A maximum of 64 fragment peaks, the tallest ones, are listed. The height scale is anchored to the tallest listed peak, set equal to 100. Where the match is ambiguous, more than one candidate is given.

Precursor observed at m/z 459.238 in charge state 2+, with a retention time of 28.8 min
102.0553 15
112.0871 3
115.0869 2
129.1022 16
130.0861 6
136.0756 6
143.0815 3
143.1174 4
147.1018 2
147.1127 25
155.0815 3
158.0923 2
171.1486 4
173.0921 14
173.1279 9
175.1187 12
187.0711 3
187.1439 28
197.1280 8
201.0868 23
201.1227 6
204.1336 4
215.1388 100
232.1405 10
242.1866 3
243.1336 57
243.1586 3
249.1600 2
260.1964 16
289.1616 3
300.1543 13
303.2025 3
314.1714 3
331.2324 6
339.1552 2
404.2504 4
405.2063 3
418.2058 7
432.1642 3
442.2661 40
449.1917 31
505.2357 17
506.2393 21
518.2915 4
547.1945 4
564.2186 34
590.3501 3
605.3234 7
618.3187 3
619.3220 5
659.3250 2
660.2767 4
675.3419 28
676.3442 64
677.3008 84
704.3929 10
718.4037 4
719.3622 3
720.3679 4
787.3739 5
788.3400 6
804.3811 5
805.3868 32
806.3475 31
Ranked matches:
* IEGLSGEGR: 99%
Mods: none; Chemical formula: C37H64N12O15; Calculated monoisotopic mass: 916.4614 Da; Cleavages seen: 7 of 8
What each peak is:
102.0553: E immonium
112.0871: R-NH3 immonium
158.0923: y1-NH3
175.1187: y1
215.1388: a2
232.1405: y2
243.1336: b2
300.1543: b3
418.2058: y4
505.2357: y5
618.3187: y6
675.3419: y7
804.3811: y8
Apparently also in the isolation window: TLNSVTVGK (2+), giving y1 147.1127, y2 204.1336, y3 303.2025, y4 404.2504, y6 590.3501, y7 704.3929

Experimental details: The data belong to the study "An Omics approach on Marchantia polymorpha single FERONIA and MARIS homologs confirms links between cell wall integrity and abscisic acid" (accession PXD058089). Origin (species): Marchantia polymorpha. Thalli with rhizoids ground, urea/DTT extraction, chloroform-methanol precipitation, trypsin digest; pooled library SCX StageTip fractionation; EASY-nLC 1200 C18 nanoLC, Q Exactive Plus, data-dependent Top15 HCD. The sample: run type: fraction series; material: thallus with rhizoids; pooled conditions: Tak-1, Tak-2, Mpfer-1, Mpmri-1; extract: strong cation exchange fractionation; fraction: SCX fraction 5. Peptides were generated by digestion with trypsin. How were the spectra acquired? On Q Exactive Plus, using HCD.